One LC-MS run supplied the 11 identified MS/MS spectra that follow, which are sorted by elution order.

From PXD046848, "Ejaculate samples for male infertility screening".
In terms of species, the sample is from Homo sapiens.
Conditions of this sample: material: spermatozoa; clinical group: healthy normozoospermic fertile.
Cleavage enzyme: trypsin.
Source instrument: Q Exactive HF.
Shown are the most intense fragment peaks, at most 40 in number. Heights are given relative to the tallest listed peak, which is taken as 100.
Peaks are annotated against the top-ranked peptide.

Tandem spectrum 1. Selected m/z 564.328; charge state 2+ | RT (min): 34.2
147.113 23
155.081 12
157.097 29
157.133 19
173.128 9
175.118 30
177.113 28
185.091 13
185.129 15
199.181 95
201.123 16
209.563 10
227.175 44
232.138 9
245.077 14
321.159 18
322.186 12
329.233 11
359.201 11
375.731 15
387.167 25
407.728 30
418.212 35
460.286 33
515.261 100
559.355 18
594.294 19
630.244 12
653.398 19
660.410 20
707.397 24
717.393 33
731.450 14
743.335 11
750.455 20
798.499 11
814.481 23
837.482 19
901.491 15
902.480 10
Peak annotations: 147.113 (y1 +K), 717.393 (y6), 359.201 (y6^2+), 407.728 (y7^2+ +P), 227.175 (b2 +LL), 653.398 (y6-CH4SO), 375.731 (y7-CH4SO^2+), 837.482 (y8-CH4SO), 199.181 (a2)
Best hit: LLSPPIM(+15.99)VNK
Confidence: good, 90%
PTMs: oxidation on M7
Cleavages seen: 4 of 9

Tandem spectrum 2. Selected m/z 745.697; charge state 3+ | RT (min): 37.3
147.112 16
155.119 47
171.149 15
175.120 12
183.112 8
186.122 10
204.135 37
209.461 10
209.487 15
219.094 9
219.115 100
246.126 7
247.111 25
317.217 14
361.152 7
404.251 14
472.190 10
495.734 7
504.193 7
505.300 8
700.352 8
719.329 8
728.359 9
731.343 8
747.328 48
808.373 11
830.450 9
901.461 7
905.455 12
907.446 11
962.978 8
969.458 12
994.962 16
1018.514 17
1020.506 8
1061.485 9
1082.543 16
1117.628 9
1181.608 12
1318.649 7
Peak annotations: 147.112 (y1 +K), 204.135 (y2 +G), 317.217 (y3 +I), 404.251 (y4 +S), 505.300 (y5 +T), 969.458 (y9), 1082.543 (y10 +I), 1181.608 (y11 +V), 1318.649 (y12 +H), 247.111 (b2 +M(+15.99)V), 361.152 (b3 +N), 186.122 (y2-H2O), 905.455 (y9-CH4SO), 183.112 (b2-CH4SO), 219.115 (a2)
Best hit: M(+15.99)VNGQEELHVISM(+15.99)ETTSIGK
Confidence: good, 90%
PTMs: oxidation on M1 and oxidation on M13
Cleavages seen: 11 of 19

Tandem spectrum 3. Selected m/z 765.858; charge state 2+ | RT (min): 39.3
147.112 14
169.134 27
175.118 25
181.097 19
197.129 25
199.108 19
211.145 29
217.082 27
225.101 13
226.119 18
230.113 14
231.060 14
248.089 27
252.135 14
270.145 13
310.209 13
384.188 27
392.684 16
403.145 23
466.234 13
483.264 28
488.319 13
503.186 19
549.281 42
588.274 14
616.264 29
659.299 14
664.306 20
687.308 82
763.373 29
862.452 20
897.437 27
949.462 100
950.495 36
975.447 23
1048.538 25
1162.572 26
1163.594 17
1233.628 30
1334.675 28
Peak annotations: 248.089 (y2 +DN), 225.101 (b2 +HS), 503.186 (b4 +DY), 616.264 (b5 +L), 687.308 (b6 +A), 392.684 (b7^2+ +P), 897.437 (b8 +L), 549.281 (b10^2+ +VT), 231.060 (y2-NH3), 588.274 (a5), 310.209 (internal PLV), 403.145 (internal TDAD)
Best hit: HSDYLAPLVTDADN
Confidence: firm, 99%
PTMs: none
Cleavages seen: 8 of 13
Probably co-isolated: VPTANVSVVDLTC(+57.02)R [z=2] - 175.118 (y1), 197.129 (b2), 664.306 (y5), 763.373 (y6), 1048.538 (y9), 1233.628 (y11), 1334.675 (y12)

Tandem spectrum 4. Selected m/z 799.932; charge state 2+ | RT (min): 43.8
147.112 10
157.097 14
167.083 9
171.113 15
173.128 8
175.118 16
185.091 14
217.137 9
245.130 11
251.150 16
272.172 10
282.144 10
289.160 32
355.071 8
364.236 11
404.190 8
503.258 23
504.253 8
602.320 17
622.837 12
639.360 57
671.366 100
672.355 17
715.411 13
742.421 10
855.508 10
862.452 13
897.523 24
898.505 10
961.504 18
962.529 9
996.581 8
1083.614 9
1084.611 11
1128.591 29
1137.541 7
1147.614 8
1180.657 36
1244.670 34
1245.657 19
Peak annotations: 175.118 (y1 +R), 272.172 (y2 +P), 503.258 (y5 +GSS), 602.320 (y6 +V), 715.411 (y7 +L), 862.452 (y8 +M(+15.99)), 961.504 (y9 +V), 1147.614 (y11 +SV), 1244.670 (y12 +P), 622.837 (y12^2+), 671.366 (y13^2+ +P), 171.113 (b2 +IG), 996.581 (y10-CH4SO), 1083.614 (y11-CH4SO), 282.144 (internal SPP), 1084.611 (y11-CH4SO iso1)
Best hit: IGSPPSVVM(+15.99)LVGSSPR
Confidence: firm, 99%
PTMs: oxidation on M9
Cleavages seen: 11 of 15

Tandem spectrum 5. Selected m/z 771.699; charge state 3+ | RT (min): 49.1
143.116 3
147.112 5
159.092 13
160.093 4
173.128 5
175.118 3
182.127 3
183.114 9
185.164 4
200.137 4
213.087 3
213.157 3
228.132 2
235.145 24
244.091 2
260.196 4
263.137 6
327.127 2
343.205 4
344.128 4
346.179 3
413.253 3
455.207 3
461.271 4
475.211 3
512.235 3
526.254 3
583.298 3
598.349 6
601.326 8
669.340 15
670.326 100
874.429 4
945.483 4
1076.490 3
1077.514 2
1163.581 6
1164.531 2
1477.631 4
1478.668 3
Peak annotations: 147.112 (y1 +K), 260.196 (y2 +L), 461.271 (y5 +GSG), 874.429 (y8 +EFH), 945.483 (y9 +A), 263.137 (b2 +YV), 475.211 (b4-H2O), 235.145 (a2)
Best hit: YVETMLVADQSMAEFHGSGLK
Confidence: good, 90%
PTMs: none
Cleavages seen: 6 of 20

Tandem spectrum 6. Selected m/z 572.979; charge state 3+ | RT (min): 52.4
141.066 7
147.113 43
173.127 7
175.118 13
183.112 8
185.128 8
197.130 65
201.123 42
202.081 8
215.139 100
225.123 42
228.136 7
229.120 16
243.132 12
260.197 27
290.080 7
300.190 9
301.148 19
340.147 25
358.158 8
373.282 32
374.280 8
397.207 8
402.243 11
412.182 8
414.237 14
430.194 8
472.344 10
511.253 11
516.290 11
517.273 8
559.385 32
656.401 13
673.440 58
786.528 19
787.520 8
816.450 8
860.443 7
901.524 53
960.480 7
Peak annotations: 175.118 (y1 +R), 402.243 (y3 +LN), 517.273 (y4 +D), 201.123 (b2 +SI), 183.112 (b2-H2O), 173.127 (a2)
Best hit: SIRPGIFC(+57.02)IGVDLNR
Confidence: good, 90%
PTMs: carbamidomethylation on C8
Cleavages seen: 4 of 14

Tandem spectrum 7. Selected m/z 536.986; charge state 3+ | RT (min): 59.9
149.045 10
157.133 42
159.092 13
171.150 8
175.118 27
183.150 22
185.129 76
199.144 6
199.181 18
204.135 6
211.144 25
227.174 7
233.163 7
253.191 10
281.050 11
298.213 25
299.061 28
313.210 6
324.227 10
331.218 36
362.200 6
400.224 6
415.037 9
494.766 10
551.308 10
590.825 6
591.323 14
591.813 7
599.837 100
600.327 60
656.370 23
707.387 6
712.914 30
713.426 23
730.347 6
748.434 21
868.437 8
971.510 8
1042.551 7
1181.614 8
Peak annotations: 175.118 (y1 +R), 331.218 (y2 +R), 494.766 (y8^2+), 551.308 (y9^2+ +L), 599.837 (y10^2+ +P), 656.370 (y11^2+ +L), 712.914 (y12^2+ +L), 748.434 (y13^2+ +A), 185.129 (b2 +IA), 298.213 (b3 +L), 313.210 (y2-H2O), 730.347 (y6-NH3), 971.510 (y8-NH3), 1181.614 (y10-NH3), 590.825 (y10-H2O^2+), 591.323 (y10-NH3^2+), 157.133 (a2), 183.150 (internal LP-CO), 199.181 (internal LL-CO), 211.144 (internal LP), 227.174 (internal LL), 324.227 (internal LLP)
Best hit: IALLPLLQAETDRR
Confidence: firm, 99%
PTMs: none
Cleavages seen: 8 of 13

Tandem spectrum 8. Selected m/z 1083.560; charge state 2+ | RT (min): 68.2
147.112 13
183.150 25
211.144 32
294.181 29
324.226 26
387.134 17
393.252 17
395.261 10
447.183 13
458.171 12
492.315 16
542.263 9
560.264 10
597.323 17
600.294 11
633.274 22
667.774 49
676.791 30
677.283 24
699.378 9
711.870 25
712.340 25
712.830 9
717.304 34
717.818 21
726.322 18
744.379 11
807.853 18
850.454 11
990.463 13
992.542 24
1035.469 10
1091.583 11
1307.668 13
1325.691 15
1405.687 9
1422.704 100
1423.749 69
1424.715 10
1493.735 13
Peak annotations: 147.112 (y1 +K), 850.454 (y7), 1325.691 (y11), 1422.704 (y12 +P), 711.870 (y12^2+), 1493.735 (y13 +A), 447.183 (b4), 560.264 (b5 +L), 744.379 (b7 +LA), 1307.668 (y11-H2O), 1405.687 (y12-NH3), 542.263 (b5-H2O), 324.226 (internal PLL), 395.261 (internal PLLA), 492.315 (internal PLLAP)
Best hit: SDFPLLAPPTNYGLYEQLK
Confidence: good, 90%
PTMs: none
Cleavages seen: 7 of 18

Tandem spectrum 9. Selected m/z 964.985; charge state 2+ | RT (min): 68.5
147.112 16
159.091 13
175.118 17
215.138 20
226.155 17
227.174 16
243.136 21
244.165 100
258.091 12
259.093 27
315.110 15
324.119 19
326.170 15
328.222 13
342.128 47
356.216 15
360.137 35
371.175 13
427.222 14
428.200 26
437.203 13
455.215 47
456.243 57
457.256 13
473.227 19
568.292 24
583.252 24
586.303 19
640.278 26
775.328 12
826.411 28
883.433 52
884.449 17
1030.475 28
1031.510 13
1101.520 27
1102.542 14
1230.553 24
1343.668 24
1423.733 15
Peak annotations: 147.112 (y1 +K), 244.165 (y2 +P), 456.243 (y4 +PD), 826.411 (y7 +PC(+57.02)L), 883.433 (y8 +G), 1101.520 (y10 +AF), 1343.668 (y12 +LE), 259.093 (b2 +EE), 360.137 (b3 +T), 473.227 (b4 +L), 586.303 (b5 +L), 226.155 (y2-H2O), 342.128 (b3-H2O), 455.215 (b4-H2O), 568.292 (b5-H2O), 215.138 (internal TL), 227.174 (internal LL), 258.091 (internal PC(+57.02)), 315.110 (internal GPC(+57.02)), 326.170 (internal LPD), 328.222 (internal TLL), 356.216 (internal LLE), 371.175 (internal PC(+57.02)L), 583.252 (internal PC(+57.02)LPD)
Best hit: EETLLLEAFGPC(+57.02)LPDPK
Confidence: firm, 99%
PTMs: carbamidomethylation on C12
Cleavages seen: 10 of 16

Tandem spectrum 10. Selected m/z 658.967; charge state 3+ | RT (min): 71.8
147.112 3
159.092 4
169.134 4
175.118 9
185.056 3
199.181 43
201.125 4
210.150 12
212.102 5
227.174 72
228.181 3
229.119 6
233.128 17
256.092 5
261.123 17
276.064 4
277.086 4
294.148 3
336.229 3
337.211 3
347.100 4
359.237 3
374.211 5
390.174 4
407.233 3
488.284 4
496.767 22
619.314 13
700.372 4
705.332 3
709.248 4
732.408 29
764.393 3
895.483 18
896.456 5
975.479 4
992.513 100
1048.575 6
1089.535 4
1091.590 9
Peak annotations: 147.112 (y1 +K), 294.148 (y2 +M(+15.99)), 407.233 (y3 +L), 764.393 (y6 +EVE), 276.064 (b2 +DC(+57.02)), 347.100 (b3 +A)
Best hit: DC(+57.02)AFNTLM(+15.99)ELEVELM(+15.99)K
Confidence: good, 90%
PTMs: carbamidomethylation on C2, oxidation on M8 and oxidation on M15
Cleavages seen: 6 of 15
Probably co-isolated: LLVPYLMEAIR [z=2] - 175.118 (y1), 227.174 (b2), 359.237 (y3), 488.284 (y4), 732.408 (y6), 1091.590 (y9)

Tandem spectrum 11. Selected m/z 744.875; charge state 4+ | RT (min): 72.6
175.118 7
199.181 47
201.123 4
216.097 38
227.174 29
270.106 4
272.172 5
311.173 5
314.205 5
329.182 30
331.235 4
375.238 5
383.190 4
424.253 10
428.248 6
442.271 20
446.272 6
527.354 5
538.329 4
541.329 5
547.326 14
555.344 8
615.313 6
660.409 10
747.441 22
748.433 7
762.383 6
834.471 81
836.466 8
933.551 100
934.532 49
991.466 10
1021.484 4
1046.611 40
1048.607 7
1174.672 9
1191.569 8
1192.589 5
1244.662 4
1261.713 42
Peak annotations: 175.118 (y1 +R), 272.172 (y2 +P), 615.313 (y5 +TQN), 762.383 (y6 +F), 991.466 (y8 +ND), 1191.569 (y10 +TV), 1021.484 (b8)
Best hit: MLNYIEQEVIGPDGLITVNDFTQNPR
Confidence: good, 90%
PTMs: none
Cleavages seen: 7 of 25
Probably co-isolated: LISQIVSSITASLR [z=2] - 227.174 (b2), 314.205 (b3), 446.272 (y4), 555.344 (b5), 1046.611 (y10), 1174.672 (y11)